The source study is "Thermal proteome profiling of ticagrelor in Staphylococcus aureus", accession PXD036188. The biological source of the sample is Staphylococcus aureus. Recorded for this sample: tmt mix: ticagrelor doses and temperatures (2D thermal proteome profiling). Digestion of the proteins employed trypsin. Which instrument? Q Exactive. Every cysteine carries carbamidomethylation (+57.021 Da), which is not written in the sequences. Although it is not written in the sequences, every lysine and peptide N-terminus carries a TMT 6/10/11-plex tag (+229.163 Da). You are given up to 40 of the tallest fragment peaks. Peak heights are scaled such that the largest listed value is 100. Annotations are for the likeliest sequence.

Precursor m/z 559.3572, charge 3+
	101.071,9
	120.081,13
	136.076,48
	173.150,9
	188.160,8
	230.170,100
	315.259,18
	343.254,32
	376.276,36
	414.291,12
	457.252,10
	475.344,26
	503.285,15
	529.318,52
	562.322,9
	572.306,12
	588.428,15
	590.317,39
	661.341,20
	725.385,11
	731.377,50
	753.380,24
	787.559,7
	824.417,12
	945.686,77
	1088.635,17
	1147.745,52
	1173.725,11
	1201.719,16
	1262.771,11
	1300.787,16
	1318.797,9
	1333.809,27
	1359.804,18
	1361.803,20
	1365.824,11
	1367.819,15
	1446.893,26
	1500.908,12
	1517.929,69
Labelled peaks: {"y1+ +K": 376.276, "y2+ +V": 475.344, "y3+ +I": 588.428, "y4+ +K": 945.686, "y6+ +SD": 1147.745, "y7+ +D": 1262.771, "y8+ +A": 1333.809, "b1+ +L": 343.254, "b2+ +A": 414.291, "b3+ +D": 529.318, "b5+ +SD": 731.377, "b6+ +K": 1088.635, "b7+ +I": 1201.719, "b8+ +V": 1300.787, "a1+": 315.259, "a7+": 1173.725, "cleaved tag": 230.170}
Match: LADSDKIVK, 99%
Modified residues: only the fixed ones; Elemental formula: C67[13C]12H137N14[15N]3O21; Calculated monoisotopic mass: 1675.0489 Da; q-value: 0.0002; Order not fixed by the main ion series: S4-D5